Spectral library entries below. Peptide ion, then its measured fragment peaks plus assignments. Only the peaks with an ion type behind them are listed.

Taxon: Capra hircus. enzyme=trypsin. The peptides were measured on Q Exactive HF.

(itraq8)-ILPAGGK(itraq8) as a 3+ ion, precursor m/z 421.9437
141.103	45	internal PA-CO
169.097	21	internal PA
226.119	7	internal PAG
226.158	3	y1 2+
254.672	2	y2 2+
283.140	2	internal PAGG
305.209	27	cleaved tag
367.228	7	y5 2+
390.299	17	a1
418.293	100	b1
451.314	12	y1
503.383	7	a2
508.338	9	y2
531.377	44	b2
565.357	34	y3
636.394	29	y4
733.449	6	y5
Chance of being right: 0.90
Other possibilities: (itraq8)-LLPAGGK(itraq8) - 0.10